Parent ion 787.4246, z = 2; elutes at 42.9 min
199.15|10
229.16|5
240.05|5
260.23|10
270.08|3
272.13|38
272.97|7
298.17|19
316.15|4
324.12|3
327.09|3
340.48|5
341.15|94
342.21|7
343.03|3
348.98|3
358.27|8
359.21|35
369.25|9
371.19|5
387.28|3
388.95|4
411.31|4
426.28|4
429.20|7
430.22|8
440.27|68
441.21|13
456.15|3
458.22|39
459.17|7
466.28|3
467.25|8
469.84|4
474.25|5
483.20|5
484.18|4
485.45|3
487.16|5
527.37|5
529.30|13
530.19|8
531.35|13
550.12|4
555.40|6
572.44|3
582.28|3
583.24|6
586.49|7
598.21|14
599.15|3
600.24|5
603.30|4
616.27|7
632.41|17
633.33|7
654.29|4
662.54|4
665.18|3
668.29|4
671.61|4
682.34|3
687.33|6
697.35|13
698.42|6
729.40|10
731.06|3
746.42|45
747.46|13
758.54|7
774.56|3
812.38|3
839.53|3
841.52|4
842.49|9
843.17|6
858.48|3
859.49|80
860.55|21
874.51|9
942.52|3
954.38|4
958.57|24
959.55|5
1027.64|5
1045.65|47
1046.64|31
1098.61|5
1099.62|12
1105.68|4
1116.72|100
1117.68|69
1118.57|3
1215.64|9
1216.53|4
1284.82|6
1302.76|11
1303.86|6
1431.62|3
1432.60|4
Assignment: (carb)-VESVASVLNTGDVLK (85%)
Mods: carbamylation on the N-terminus
Precursor error: -0.8 ppm
Matched intensity: 75%
Cleavages seen: 10 of 14
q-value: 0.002
Precursor neutral mass: 1572.835 Da
Order not fixed by the main ion series: V1-E2, S3-V4, D12-V13, L14-K15
What each peak is: [(260.23, "y2"), (272.13, "b2"), (341.15, "b3-H2O"), (359.21, "b3 or y3"), (440.27, "b4-H2O"), (441.21, "b4-H2O 13C"), (458.22, "b4"), (459.17, "b4 13C"), (474.25, "y4"), (529.30, "b5"), (531.35, "y5"), (598.21, "b6-H2O"), (599.15, "b6-H2O 13C"), (616.27, "b6"), (632.41, "y6"), (633.33, "y6 13C"), (697.35, "b7-H2O"), (698.42, "b7-H2O 13C"), (729.40, "y7-NH3"), (746.42, "y7"), (747.46, "y7 13C"), (841.52, "y8-H2O"), (842.49, "y8-NH3"), (859.49, "y8"), (860.55, "y8 13C"), (942.52, "b9"), (958.57, "y9"), (959.55, "y9 13C"), (1027.64, "y10-H2O"), (1045.65, "y10"), (1046.64, "y10 13C"), (1098.61, "y11-H2O"), (1099.62, "y11-NH3"), (1116.72, "y11"), (1117.68, "y11 13C"), (1215.64, "b12 or y12"), (1284.82, "y13-H2O"), (1302.76, "y13"), (1303.86, "y13 13C")]

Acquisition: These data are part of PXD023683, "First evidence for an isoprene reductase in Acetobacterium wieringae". The sample: organism: enrichment culture (Acetobacterium wieringae and Comamonas sp.); material: cells; medium: H2/bicarbonate minimal medium; treatment: isoprene; time: 10 days. Proteins were subjected to digestion with trypsin. Mass spectrometer: Orbitrap Fusion Lumos. Fragmentation method: HCD. MS2 resolution: low (0.5 m/z tolerance).